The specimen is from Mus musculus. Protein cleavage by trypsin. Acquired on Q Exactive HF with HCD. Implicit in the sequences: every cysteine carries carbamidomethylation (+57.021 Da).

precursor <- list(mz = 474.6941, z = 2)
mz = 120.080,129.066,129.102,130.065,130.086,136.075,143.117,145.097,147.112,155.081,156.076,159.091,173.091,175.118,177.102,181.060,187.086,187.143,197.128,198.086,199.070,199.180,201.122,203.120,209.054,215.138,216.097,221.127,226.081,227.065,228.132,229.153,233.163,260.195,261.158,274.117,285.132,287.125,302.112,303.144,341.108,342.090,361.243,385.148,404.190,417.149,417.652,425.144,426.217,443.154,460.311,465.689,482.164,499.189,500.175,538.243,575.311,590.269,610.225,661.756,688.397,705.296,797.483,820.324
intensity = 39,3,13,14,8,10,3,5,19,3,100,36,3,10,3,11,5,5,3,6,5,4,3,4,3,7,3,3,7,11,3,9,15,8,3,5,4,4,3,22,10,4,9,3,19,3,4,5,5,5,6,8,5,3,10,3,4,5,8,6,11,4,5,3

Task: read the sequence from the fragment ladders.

The uncharged mass of the precursor at m/z 474.6941 (2+) is 947.374 Da.

Reading the y ions from the C-terminus, with water plus a proton (19.018) as the start:
y1 156.076: +137.058 = H
y2 303.144: +147.068 = F
y3 404.190: +101.046 = T
y4 590.269: +186.079 = W
y5 705.296: +115.027 = D
y6 820.324: +115.028 = D
Delta (MH+ - last y): 128.06 = Q

The matched peptide is QDDWTFH, calculated mass 947.377 Da.

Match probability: 0.99
Annotation: 156.076 [y1+], 303.144 [y2+], 404.190 [y3+], 590.269 [y4+], 705.296 [y5+], 820.324 [y6+], 285.132 [y2-H2O+], 226.081 [b2-H2O+], 227.065 [b2-NH3+], 341.108 [b3-H2O+], 342.090 [b3-NH3+], 216.097 [a2+], 465.689 [prec-H2O++], 274.117 [int. DW-CO], 302.112 [int. DW], 120.080 [imm(F)], 159.091 [imm(W)]